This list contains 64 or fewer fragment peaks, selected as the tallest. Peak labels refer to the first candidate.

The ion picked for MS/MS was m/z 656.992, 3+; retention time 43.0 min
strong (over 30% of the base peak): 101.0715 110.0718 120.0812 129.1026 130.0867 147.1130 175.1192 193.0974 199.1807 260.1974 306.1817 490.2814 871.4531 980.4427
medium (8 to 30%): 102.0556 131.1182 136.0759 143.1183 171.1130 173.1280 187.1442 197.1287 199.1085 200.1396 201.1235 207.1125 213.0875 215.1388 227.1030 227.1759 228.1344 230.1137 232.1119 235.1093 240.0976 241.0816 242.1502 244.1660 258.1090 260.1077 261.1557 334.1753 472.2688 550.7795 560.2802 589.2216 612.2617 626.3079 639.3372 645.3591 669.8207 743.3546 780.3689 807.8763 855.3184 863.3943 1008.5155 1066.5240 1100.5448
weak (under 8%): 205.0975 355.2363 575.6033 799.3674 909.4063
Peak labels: y1 at 147.11; y2 at 260.20; y6 at 645.36; y8 at 871.45; y9 at 1008.52; y11^2+ at 626.31; y12^2+ at 669.82; y13^2+ at 743.35; y14^2+ at 807.88; b2 at 227.18; b3 at 355.24; y1-H2O at 129.10; y1-NH3 at 130.09; y10-NH3^2+ at 560.28; y14-NH3^2+ at 799.37; y15-NH3^2+ at 863.39; a2 at 199.18; internal PE-CO at 199.11; internal FS-CO at 207.11; internal PE at 227.10; internal QE-CO at 230.11; internal FS at 235.11; internal QE-H2O at 240.10; internal LQ at 242.15; internal QE at 258.11; internal PENAAE at 612.26; Imm-Q at 101.07; Imm-E at 102.06; Imm-H at 110.07; Imm-F at 120.08
Top hit: LLQEFSDQHPENAAEIK (near certain)
Modified residues: none
Chemical formula: C86H133N23O30
Theoretical neutral mass: 1967.9589 Da
Matched intensity: 63%
Taxon: Homo sapiens
Observed mass: 1967.954 Da
Order not shown by the fragments: D7-Q8, P10-E11, N12-E15

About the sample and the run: In terms of species, the sample is from Homo sapiens. Sample details: material: liver tissue; method: LC-MS/MS, Q Exactive HF. Frag. method: HCD.